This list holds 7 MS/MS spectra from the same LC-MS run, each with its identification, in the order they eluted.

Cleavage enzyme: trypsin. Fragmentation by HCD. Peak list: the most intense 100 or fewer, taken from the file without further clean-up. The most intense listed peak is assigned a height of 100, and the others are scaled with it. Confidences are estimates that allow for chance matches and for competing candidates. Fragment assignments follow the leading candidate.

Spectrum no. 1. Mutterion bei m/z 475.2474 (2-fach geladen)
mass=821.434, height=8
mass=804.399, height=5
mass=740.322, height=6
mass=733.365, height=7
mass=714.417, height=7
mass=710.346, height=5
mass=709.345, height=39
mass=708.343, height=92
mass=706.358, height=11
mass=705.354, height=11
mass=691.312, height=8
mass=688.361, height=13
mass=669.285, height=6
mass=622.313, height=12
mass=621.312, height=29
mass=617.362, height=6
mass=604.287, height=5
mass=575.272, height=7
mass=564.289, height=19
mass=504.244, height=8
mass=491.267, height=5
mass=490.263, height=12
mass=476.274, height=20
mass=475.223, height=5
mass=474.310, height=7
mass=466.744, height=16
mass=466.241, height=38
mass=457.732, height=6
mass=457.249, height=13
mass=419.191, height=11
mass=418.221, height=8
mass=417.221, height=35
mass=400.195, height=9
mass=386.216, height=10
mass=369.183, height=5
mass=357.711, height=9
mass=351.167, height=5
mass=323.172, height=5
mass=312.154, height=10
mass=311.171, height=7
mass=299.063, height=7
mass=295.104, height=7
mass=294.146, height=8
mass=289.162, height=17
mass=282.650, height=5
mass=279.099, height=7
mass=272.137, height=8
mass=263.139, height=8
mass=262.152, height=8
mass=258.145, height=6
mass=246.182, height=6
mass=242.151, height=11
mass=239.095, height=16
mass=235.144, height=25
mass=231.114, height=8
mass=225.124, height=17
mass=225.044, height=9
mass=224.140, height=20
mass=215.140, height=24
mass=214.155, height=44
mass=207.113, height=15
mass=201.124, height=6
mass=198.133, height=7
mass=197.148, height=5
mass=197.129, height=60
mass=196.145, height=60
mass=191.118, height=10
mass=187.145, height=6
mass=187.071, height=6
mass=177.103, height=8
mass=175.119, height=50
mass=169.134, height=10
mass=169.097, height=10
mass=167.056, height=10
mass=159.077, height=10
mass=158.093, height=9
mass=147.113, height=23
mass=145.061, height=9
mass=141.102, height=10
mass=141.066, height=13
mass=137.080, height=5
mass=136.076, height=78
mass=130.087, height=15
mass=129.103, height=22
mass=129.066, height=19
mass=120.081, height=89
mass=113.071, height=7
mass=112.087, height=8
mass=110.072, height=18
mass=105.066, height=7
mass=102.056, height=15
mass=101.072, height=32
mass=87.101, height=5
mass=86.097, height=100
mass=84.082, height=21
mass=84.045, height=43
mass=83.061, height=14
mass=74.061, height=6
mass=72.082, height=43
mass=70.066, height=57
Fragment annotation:
y1	175.119
y2	289.162
y3	417.221
y4	564.289
y4(2+)	282.650
y5	621.312
y6	708.343
y7	821.434
b2	242.151
y1-NH3	158.093
y2-NH3	272.137
y3-NH3	400.195
y5-NH3	604.287
y6-NH3	691.312
y7-NH3	804.399
b2-H2O	224.140
b2-NH3	225.124
b3-H2O	311.171
b3-NH3	312.154
a1	101.072
a2	214.155
p-H2O(2+)	466.241
int. SG	145.061
int. LS	201.124
int. LSG	258.145
Imm-Q-NH3	84.045
Imm-L/I	86.097
Imm-R-NH3	112.087
Imm-F	120.081
Imm-L/I M+1	87.101
y3 M+1	418.221
p-H2O(2+) M+1	466.744
y5 M+1	622.313
y6 M+1	709.345
y6 M+2	710.346
Sequence: QLSGFQNR
Estimated confidence: 99%
Other contenders: none

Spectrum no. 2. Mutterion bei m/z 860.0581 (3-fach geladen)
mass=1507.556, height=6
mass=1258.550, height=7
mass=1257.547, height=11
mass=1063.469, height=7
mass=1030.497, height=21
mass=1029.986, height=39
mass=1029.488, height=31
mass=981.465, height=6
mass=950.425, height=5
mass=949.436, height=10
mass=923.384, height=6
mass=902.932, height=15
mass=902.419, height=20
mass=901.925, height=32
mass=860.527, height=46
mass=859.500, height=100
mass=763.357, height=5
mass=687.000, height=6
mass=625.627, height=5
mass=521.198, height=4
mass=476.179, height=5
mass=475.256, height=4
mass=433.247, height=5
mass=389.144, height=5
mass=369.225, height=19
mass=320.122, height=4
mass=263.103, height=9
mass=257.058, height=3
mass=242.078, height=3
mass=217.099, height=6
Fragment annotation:
y3	369.225
y8	949.436
y9	1063.469
y11	1257.547
y16(2+)	901.925
y19(2+)	1029.488
b2	263.103
b3	320.122
b5	521.198
b4-H2O	389.144
y16(2+) M+1	902.419
y19(2+) M+1	1029.986
y11 M+1	1258.550
Sequence: FDGSNPSAPTTFVGHNGPEC(+57.02)HPPR
Estimated confidence: 90%
Other contenders: none

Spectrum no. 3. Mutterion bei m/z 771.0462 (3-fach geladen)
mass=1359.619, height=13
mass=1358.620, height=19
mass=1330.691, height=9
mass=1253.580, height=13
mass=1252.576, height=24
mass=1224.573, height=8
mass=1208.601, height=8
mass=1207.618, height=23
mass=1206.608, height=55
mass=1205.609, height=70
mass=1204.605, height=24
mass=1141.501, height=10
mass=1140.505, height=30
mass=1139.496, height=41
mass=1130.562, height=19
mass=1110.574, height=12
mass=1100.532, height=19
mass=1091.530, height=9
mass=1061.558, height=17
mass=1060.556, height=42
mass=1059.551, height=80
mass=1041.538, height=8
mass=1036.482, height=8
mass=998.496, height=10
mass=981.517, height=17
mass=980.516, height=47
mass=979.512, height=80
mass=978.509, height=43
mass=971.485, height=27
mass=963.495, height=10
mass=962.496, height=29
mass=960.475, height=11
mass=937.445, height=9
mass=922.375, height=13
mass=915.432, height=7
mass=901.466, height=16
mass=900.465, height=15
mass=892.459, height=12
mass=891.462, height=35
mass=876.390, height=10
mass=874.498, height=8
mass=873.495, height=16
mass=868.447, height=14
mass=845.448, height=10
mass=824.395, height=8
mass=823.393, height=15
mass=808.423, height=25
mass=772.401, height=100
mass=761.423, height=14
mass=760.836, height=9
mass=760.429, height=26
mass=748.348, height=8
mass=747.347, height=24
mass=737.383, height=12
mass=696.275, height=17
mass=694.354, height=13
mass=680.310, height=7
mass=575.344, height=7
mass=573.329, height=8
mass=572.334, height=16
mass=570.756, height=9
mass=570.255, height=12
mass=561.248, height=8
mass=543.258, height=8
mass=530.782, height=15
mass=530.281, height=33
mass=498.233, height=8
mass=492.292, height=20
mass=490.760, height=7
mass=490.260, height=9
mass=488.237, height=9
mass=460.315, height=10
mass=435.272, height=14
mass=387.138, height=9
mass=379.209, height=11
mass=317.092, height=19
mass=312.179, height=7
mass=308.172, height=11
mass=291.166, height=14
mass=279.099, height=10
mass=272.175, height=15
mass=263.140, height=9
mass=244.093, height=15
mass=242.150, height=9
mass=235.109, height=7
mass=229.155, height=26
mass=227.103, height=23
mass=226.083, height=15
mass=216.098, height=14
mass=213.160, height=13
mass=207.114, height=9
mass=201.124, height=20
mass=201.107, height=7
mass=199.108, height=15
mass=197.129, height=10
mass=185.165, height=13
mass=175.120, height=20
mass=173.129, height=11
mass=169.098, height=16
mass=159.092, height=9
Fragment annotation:
y4	460.315
y5	575.344
y7	760.429
y8	891.462
y9	962.496
y10	1059.551
y10(2+)	530.281
b3	308.172
b4	379.209
b5	492.292
b7	694.354
b8	823.393
b9	937.445
b11	1139.496
b11(2+)	570.255
b12	1252.576
y10-H2O	1041.538
b11-H2O(2+)	561.248
y10(2+) M+1	530.782
b11(2+) M+1	570.756
b8 M+1	824.395
y8 M+1	892.459
y9 M+1	963.495
y10 M+1	1060.556
y10 M+2	1061.558
b11 M+1	1140.505
b11 M+2	1141.501
b12 M+1	1253.580
Sequence: IGHALSDENSDLPAMGQDSLLK
Estimated confidence: 99%
Other contenders: none

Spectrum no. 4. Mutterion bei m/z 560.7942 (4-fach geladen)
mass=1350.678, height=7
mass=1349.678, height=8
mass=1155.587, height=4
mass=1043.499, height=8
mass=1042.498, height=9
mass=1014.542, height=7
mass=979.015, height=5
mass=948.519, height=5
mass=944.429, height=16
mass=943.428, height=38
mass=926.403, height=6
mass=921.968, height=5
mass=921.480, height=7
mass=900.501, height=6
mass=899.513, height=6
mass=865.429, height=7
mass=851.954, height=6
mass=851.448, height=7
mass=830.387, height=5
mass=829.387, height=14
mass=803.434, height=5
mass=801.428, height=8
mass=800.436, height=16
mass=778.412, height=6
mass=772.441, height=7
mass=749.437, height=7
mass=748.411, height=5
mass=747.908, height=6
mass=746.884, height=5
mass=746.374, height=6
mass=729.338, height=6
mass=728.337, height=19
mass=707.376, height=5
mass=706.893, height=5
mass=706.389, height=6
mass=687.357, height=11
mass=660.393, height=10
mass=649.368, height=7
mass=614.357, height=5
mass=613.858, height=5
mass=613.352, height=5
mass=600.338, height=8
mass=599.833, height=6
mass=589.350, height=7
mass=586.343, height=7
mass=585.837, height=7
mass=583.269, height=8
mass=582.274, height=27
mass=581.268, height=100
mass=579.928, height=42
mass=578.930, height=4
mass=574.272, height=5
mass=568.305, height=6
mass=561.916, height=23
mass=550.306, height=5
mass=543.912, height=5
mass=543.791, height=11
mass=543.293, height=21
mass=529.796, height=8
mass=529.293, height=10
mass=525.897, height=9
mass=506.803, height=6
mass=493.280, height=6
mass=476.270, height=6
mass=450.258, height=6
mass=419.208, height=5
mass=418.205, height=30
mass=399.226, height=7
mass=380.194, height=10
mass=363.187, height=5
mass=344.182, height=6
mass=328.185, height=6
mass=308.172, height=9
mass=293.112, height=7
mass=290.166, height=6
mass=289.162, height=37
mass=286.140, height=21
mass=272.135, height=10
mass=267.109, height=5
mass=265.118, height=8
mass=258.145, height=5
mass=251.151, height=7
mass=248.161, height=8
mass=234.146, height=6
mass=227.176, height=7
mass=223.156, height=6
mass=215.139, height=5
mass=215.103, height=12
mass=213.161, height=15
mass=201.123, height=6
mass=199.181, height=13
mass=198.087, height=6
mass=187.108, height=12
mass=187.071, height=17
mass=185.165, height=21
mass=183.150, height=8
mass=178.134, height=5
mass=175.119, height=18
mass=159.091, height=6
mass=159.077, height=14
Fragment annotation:
y1	175.119
y2	289.162
y3	418.205
y4	581.268
y5	728.337
y6	829.387
y7	943.428
y8	1042.498
y9	1155.587
y15(2+)	921.480
b2	187.071
b3	286.140
b4	399.226
b7	778.412
b9	948.519
b10(2+)	543.293
b11(2+)	599.833
b12(2+)	649.368
b13(2+)	706.389
y2-NH3	272.135
y7-NH3	926.403
b14-H2O(2+)	747.908
a2	159.077
a3	258.145
int. VL-CO	185.165
int. DV-CO	187.108
int. LL-CO	199.181
int. VL	213.161
int. DV	215.103
int. HI-CO	223.156
int. LL	227.176
int. HI	251.151
int. YE-CO	265.118
int. EH	267.109
int. YE	293.112
int. HIG	308.172
int. DVL	328.185
int. LEH	380.194
int. LLEH	493.280
y2 M+1	290.166
y3 M+1	419.208
b10(2+) M+1	543.791
y4 M+1	582.274
b11(2+) M+1	600.338
b13(2+) M+1	706.893
y5 M+1	729.338
b14-H2O(2+) M+1	748.411
y6 M+1	830.387
y7 M+1	944.429
y8 M+1	1043.499
Sequence: ADVLLEHIGHLVNTFYENR
Estimated confidence: 99%
Other contenders: none

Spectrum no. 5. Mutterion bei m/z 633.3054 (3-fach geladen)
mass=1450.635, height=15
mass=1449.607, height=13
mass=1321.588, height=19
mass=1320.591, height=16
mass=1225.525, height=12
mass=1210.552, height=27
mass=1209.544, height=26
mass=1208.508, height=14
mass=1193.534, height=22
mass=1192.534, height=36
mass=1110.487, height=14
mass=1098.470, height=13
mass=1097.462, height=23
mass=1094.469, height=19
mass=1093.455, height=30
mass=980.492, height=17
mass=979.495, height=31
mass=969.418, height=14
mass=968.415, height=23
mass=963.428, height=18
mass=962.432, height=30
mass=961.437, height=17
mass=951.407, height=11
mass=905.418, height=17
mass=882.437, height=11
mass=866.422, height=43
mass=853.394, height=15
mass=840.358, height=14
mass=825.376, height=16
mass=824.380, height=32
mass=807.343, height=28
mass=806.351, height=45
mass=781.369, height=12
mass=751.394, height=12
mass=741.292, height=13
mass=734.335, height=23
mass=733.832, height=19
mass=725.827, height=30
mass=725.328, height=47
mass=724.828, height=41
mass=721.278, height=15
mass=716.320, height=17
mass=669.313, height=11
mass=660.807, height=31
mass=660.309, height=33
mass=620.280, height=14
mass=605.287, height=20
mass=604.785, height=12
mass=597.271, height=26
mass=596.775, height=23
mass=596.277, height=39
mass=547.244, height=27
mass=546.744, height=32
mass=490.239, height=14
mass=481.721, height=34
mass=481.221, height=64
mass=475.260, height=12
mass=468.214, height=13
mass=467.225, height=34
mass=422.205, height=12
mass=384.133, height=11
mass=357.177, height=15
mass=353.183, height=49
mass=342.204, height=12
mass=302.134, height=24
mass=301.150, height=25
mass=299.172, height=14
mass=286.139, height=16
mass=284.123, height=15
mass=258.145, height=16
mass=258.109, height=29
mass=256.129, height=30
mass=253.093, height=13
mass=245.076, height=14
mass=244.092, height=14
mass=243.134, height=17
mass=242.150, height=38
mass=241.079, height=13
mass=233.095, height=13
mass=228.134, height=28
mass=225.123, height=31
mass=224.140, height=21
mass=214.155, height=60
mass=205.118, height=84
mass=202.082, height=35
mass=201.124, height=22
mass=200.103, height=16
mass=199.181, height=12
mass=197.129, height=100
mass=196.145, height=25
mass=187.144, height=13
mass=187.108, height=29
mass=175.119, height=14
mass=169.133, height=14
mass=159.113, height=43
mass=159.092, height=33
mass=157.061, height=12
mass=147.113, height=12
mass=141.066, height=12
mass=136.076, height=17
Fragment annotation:
y2	205.118
b2	242.150
b9	1110.487
b10(2+)	605.287
b11(2+)	669.313
b12(2+)	733.832
y2-H2O	187.108
y3-H2O	301.150
y3-NH3	302.134
b2-H2O	224.140
b2-NH3	225.123
b3-NH3	353.183
b4-H2O	467.225
b4-NH3	468.214
b7-H2O	824.380
b8-H2O	961.437
b8-H2O(2+)	481.221
b9-NH3	1093.455
b9-H2O(2+)	546.744
b10-NH3	1192.534
b11-NH3	1320.591
b11-H2O(2+)	660.309
b12-H2O(2+)	724.828
b13-H2O(2+)	781.369
a2	214.155
int. NS	202.082
int. VQ	228.134
int. EL	243.134
int. QD	244.092
int. DE	245.076
int. DH	253.093
int. QE	258.109
int. LQD	357.177
int. DHM	384.133
b8-H2O(2+) M+1	481.721
b9-H2O(2+) M+1	547.244
b11-H2O(2+) M+1	660.807
b12-H2O(2+) M+1	725.328
b12-H2O(2+) M+2	725.827
b12(2+) M+1	734.335
b10-NH3 M+1	1193.534
b11-NH3 M+1	1321.588
Sequence: QLQDELDHMVQELNSV
Estimated confidence: 90%
Other contenders: none

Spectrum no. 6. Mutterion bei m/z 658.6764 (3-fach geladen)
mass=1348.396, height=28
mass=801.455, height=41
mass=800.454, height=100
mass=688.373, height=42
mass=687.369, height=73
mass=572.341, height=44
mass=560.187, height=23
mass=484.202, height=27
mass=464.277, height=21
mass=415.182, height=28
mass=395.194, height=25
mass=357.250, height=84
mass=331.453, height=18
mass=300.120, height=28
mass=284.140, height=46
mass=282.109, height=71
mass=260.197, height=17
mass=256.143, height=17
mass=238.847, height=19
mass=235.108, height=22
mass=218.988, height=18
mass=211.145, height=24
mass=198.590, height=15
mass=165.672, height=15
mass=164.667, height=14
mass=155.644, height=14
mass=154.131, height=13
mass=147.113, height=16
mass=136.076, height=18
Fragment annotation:
y1	147.113
y2	260.197
y3	357.250
y5	572.341
y6	687.369
y7	800.454
b3	300.120
b3-H2O	282.109
b4-H2O	395.194
int. IP	211.145
int. SF	235.108
int. PW-CO	256.143
int. PW	284.140
int. PWM	415.182
y6 M+1	688.373
y7 M+1	801.455
Sequence: DPSIPWMSFLLDTNPLK
Estimated confidence: 90%
Other contenders: none

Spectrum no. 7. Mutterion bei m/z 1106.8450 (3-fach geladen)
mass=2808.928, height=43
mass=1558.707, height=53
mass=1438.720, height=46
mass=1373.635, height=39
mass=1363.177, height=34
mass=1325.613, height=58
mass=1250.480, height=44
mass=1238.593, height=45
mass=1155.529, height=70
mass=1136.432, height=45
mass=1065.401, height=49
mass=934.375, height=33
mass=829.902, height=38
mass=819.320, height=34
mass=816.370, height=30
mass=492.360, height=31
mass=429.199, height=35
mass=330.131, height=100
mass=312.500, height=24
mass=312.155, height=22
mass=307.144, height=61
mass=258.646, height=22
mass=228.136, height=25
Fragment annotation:
y2	307.144
y6	819.320
y7	934.375
y8	1065.401
y9	1136.432
y10	1250.480
b3	330.131
b4	429.199
b10	1155.529
b12	1373.635
b14	1558.707
int. QV	228.136
Sequence: DVDVFEIHEAFAGQVLANLNAMDSDYFC(+57.02)K
Estimated confidence: 90%
Other contenders: none